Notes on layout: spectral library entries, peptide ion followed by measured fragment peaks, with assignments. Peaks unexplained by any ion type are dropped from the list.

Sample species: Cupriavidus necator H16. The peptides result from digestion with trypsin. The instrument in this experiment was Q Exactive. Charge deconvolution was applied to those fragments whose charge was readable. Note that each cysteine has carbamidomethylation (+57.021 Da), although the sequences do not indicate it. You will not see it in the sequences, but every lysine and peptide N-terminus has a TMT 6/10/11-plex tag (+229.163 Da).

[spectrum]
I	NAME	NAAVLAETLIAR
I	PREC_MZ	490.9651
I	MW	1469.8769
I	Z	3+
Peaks
102.056 / 9 [imm. E]
112.088 / 3 [imm. R-NH3]
157.134 / 8 [internal LA-CO]
158.093 / 8 [y1-NH3]
173.093 / 6 [internal AE-CO]
175.120 / 38 [y1]
185.129 / 8 [internal LA]
187.145 / 7 [internal TL-CO]
201.088 / 9 [internal AE]
213.088 / 5 [internal ET-H2O]
215.140 / 7 [internal TL]
229.131 / 10 [y2-NH3]
230.171 / 20 [tag ion]
231.099 / 2 [internal ET]
246.157 / 13 [y2]
284.126 / 6 [internal AET-H2O]
302.136 / 7 [internal AET]
342.215 / 5 [y3-NH3]
344.180 / 2 [internal ETL]
344.215 / 11 [b1]
359.242 / 21 [y3]
387.257 / 8 [a2]
415.221 / 3 [internal LAET]
415.252 / 39 [b2]
458.293 / 9 [a3]
472.326 / 16 [y4]
486.289 / 98 [b3]
557.363 / 10 [a4]
573.373 / 31 [y5]
585.357 / 100 [b4]
684.405 / 7 [y6-H2O]
698.441 / 28 [b5]
702.415 / 26 [y6]
755.442 / 7 [y7-H2O]
769.478 / 7 [b6]
773.452 / 33 [y7]
868.525 / 3 [y8-H2O]
886.537 / 9 [y8]
898.520 / 2 [b7]
Reliability: secure, 99%